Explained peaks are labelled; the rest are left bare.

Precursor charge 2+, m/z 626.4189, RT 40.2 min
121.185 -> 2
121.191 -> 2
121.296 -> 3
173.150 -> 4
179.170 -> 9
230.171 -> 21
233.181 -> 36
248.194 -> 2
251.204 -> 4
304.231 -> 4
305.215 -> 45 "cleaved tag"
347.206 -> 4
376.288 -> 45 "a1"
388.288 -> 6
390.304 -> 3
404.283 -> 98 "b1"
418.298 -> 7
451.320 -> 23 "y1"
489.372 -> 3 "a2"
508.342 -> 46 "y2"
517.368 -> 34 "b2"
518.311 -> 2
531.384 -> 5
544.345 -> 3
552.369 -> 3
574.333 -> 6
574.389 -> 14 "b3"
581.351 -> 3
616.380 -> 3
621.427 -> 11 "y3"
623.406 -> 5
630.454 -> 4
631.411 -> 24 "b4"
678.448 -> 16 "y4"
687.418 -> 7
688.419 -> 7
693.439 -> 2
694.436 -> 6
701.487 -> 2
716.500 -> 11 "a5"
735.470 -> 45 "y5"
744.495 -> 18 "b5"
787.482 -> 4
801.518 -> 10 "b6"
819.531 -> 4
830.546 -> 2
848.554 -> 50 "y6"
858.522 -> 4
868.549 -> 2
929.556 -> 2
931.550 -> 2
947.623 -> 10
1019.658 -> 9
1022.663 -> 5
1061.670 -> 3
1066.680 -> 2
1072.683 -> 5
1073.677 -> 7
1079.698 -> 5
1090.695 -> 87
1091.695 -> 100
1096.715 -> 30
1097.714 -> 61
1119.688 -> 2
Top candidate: (tmtpro)-VLGGLGK(tmtpro) - very high
Chemical formula: C45[13C]14H104N10[15N]4O14
Monoisotopic mass: 1250.8208 Da
Explained intensity: 49%
Bonds covered: 6 of 6
Protein match: Condensin complex subunit 2 (NCAPH, Q15003)
Residues: 179-185
Neutral mass: 1250.823 Da
Order taken from the database: none

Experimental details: The sample was taken from Homo sapiens. Sample conditions: material: cells; health: childhood B cell precursor acute lymphoblastic leukemia; extract: soluble protein after heat treatment; fraction: 56. The protease here was trypsin. The instrument in this experiment was Q Exactive HF; ions were fragmented by HCD.